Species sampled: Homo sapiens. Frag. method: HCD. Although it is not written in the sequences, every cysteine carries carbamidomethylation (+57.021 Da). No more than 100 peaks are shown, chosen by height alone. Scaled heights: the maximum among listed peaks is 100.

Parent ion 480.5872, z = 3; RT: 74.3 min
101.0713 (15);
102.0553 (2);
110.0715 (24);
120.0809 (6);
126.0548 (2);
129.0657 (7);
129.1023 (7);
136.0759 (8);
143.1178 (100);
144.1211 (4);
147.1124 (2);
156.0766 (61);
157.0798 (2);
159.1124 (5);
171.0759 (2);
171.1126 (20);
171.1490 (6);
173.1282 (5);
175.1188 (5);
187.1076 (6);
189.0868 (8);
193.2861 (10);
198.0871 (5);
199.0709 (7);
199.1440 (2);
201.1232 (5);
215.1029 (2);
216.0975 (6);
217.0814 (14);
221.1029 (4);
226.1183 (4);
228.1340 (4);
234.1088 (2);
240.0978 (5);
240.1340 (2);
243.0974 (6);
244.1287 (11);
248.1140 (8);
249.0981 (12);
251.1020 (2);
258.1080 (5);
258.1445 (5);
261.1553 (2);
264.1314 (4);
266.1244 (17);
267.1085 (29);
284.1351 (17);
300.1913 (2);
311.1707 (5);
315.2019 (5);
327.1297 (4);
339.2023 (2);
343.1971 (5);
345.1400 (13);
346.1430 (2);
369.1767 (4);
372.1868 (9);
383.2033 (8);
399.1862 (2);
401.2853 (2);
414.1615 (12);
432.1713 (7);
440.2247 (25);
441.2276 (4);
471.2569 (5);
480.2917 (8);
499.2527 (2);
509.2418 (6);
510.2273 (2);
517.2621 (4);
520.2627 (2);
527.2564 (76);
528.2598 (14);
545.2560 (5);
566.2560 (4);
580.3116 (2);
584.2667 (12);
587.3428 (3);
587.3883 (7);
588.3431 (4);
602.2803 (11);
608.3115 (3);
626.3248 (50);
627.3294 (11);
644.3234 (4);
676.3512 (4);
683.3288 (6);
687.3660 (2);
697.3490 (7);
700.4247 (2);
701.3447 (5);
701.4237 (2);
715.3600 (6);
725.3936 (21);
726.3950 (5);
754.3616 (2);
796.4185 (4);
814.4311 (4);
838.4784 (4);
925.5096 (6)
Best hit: GISEQSLVVSGVQH
Chance of being right: 99%
Molecular formula: C61H102N18O22 | Explained intensity: 80% | Backbone bonds with an ion: 11 of 13 | Protein match: Alpha-2-antiplasmin (SERPINF2, P08697)
Peak annotations: 101.0713 [Imm-Q], 102.0553 [Imm-E], 110.0715 [Imm-H], 143.1178 [a2+], 144.1211 [a2+ 13C], 156.0766 [y1+], 157.0798 [y1+ 13C], 159.1124 [internal VS-CO], 171.1126 [b2+], 171.1490 [internal VV-CO], 173.1282 [internal IS-CO], 187.1076 [internal VS], 189.0868 [internal SE-CO], 198.0871 [internal QS-H2O], 199.0709 [internal SE-H2O], 199.1440 [internal VV], 201.1232 [internal IS], 216.0975 [internal QS], 217.0814 [internal SE], 226.1183 [internal VSG-H2O], 228.1340 [internal VQ], 240.0978 [internal EQ-H2O], 240.1340 [b3-H2O+], 244.1287 [internal VSG], 258.1080 [internal EQ], 258.1445 [b3+], 264.1314 [y5++], 266.1244 [y2-H2O+], 267.1085 [y2-NH3+], 284.1351 [y2+], 300.1913 [internal SLV], 327.1297 [internal SEQ-H2O], 343.1971 [internal VVSG], 345.1400 [internal SEQ], 346.1430 [internal SEQ 13C], 369.1767 [b4-H2O+], 372.1868 [internal SGVQ], 383.2033 [y3+], 432.1713 [internal SEQS], 440.2247 [y4+], 441.2276 [y4+ 13C], 509.2418 [y5-H2O+], 510.2273 [y5-NH3+], 527.2564 [y5+], 528.2598 [y5+ 13C], 584.2667 [b6-H2O+], 602.2803 [b6+], 608.3115 [y6-H2O+], 626.3248 [y6+], 627.3294 [y6+ 13C], 687.3660 [a7+], 697.3490 [b7-H2O+], 715.3600 [b7+], 725.3936 [y7+], 726.3950 [y7+ 13C], 796.4185 [b8-H2O+], 814.4311 [b8+], 838.4784 [y8+], 925.5096 [y9+]